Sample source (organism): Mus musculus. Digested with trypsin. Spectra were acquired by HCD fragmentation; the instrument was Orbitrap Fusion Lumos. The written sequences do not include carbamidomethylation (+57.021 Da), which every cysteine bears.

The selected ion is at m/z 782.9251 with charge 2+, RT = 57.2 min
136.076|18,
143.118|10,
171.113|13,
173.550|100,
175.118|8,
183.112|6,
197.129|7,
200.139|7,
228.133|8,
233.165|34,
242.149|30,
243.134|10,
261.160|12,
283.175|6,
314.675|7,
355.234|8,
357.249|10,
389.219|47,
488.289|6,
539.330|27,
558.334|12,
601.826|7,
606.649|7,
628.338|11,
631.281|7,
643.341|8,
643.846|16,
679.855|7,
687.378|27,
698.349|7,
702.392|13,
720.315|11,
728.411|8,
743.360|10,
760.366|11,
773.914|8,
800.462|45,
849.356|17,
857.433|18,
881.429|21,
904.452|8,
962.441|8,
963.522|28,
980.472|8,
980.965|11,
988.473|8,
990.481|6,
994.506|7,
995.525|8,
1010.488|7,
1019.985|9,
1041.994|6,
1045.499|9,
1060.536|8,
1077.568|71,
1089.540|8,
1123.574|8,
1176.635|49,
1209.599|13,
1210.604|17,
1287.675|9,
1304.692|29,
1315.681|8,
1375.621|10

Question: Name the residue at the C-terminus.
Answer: Arginine, i.e. R.

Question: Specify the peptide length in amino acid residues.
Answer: Residues: 13.

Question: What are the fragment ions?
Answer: 1077.568: y9, 1176.635: y10, 389.219: b3, 800.462: y7, 233.165: a2, 1304.692: y11, 963.522: y8, 687.378: y6, 136.076: immonium Y, 643.846: y11-H2O^2, 558.334: y5, 261.160: b2, 243.134: int. LE, 1287.675: y11-NH3, 175.118: y1, 1060.536: y9-NH3, 773.914: precursor-H2O^2, 228.133: int. QV, 200.139: int. QV-CO, 990.481: b8-NH3, 488.289: b4

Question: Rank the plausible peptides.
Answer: FIQVNYLENGIVR, 99%
Probable co-eluting peptide: GIAFPTSISVNNCVCHFSPLK, charge 3, m/z 783.39; its peaks: 171.113: b2, 242.149: b3, 357.249: y3, 728.411: y6, 1375.621: y11